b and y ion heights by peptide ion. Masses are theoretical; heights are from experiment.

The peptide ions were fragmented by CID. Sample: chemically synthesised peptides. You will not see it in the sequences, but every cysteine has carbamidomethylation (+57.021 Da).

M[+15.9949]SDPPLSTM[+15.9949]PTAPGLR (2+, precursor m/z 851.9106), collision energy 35
345.224 10 y3
350.102 20 b3
442.277 310 y4
447.154 10 b4
513.314 50 y5
614.362 20 y6
628.837 30 y12++
657.291 90 b6
677.363 999 y13++
711.415 250 y7
734.877 60 y14++
744.323 70 b7
778.393 20 y15++
845.371 20 b8
858.450 30 y8
959.498 80 y9
992.406 140 b9
1046.530 150 y10
1089.459 40 b10
1159.614 20 y11
1190.507 30 b11
1256.667 40 y12
1261.544 180 b12
1353.719 110 y13
1358.597 20 b13
1528.702 20 b15

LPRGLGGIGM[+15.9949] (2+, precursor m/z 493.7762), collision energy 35
166.053 190 y1
211.144 20 b2
223.075 509 y2
326.200 20 b7++
336.159 80 y3
367.245 70 b3
382.742 40 b8++
388.708 20 y8++
393.180 70 y4
411.253 80 b9++
424.267 40 b4
437.234 569 y9++
450.202 190 y5
537.351 200 b5
563.286 20 y6
594.372 110 b6
620.307 80 y7
651.394 150 b7
764.478 999 b8
776.408 50 y8
821.499 450 b9
873.461 50 y9

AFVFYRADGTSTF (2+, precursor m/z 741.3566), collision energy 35
219.113 60 b2
267.134 160 y2
318.181 200 b3
354.166 180 y3
455.214 60 y4
465.250 120 b4
485.743 40 b8++
509.235 40 y9++
512.235 260 y5
514.253 40 b9++
564.777 200 b10++
582.770 120 y10++
608.293 100 b11++
627.262 480 y6
628.313 300 b5
632.304 360 y11++
658.817 260 b12++
698.299 320 y7
705.838 160 y12++
784.414 300 b6
854.400 360 y8
855.451 400 b7
970.478 679 b8
1017.464 360 y9
1027.500 220 b9
1128.547 999 b10
1164.532 500 y10
1215.579 440 b11
1263.600 160 y11
1316.627 100 b12

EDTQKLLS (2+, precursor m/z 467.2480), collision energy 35
219.134 342 y2
245.077 86 b2
332.218 86 y3
345.213 86 y6++
346.124 29 b3
358.185 57 b6++
402.727 57 y7++
414.727 999 b7++
460.313 257 y4
588.372 57 y5
602.278 29 b5
689.419 143 y6
715.362 342 b6
828.446 571 b7

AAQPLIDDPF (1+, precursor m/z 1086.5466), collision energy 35
481.277 70 b5
594.361 360 b6
606.277 40 y5
709.388 120 b7
816.414 999 y7
824.415 689 b8
921.468 30 b9
944.472 150 y8

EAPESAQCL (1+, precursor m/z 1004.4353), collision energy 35
420.191 50 y3
491.228 20 y4
514.214 20 b5
578.260 60 y5
585.251 20 b6
713.310 130 b7
804.356 999 y7
873.341 140 b8

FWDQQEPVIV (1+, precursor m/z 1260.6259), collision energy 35
427.292 10 y4
449.182 60 b3
556.334 20 y5
577.241 30 b4
684.393 30 y6
705.299 50 b5
812.451 20 y7
834.342 599 b6
927.478 20 y8
931.394 40 b7
1030.463 310 b8
1113.557 30 y9
1143.547 999 b9

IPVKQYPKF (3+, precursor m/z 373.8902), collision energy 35
166.086 40 y1
211.144 30 b2
277.652 20 y4++
294.181 20 y2
310.213 20 b3
341.682 20 y5++
365.218 90 b6++
391.234 60 y3
405.729 20 y6++
413.745 10 b7++
438.307 20 b4
455.263 340 y7++
477.792 60 b8++
503.790 999 y8++
554.297 10 y4